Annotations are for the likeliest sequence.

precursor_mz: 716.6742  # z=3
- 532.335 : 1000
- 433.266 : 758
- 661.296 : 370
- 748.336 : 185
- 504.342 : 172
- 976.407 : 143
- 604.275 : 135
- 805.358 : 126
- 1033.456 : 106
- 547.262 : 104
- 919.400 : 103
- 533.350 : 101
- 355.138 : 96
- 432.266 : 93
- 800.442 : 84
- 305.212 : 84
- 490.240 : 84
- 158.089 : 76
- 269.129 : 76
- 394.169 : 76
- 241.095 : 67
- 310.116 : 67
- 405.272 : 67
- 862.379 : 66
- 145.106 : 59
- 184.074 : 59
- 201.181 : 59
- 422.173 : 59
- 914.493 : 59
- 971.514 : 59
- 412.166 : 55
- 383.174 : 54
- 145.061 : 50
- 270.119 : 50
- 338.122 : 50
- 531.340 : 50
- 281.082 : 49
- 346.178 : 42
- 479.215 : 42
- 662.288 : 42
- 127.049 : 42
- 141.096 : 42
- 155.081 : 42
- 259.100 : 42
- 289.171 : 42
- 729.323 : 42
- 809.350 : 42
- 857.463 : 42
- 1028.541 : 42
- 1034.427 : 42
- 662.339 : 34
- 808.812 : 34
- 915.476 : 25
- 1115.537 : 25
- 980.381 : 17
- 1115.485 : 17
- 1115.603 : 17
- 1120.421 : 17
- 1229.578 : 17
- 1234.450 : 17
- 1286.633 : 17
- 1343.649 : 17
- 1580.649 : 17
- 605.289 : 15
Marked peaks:
ion	m/z
y4	346.178
y6	490.240
y7	547.262
y8	604.275
y9	661.296
y10	748.336
y11	805.358
y12	862.379
y13	919.400
y14	976.407
y15	1033.456
b1	433.266
b2	532.335
b6	800.442
b7	857.463
b8	914.493
b9	971.514
b10	1028.541
b14	1286.633
b15	1343.649
y1-NH3	158.089
y11-H2O++	394.169
a1	405.272
a2	504.342
GS-H2O internal	127.049
GS internal	145.061
PG internal	155.081
GGGS internal	259.100
tag ion	305.212
Interpretation: [+304.2054]-QVPGGGGGGGSGGGGGSGGGGSGGGR (very strong)
Calculated monoisotopic mass: 2147.0007 Da; Precursor mass error: +0.0 ppm; Backbone bonds with an ion: 18 of 25; Taxon: Homo sapiens; Order not shown by the fragments: P3-G6, G21-S22, G23-R26

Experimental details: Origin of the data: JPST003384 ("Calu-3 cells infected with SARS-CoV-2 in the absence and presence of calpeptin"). The sample was taken from Homo sapiens. Experimental condition: strain: Calu-3; material: cells. The protein sample was treated with trypsin for digestion. Acquisition instrument: TripleTOF 5600.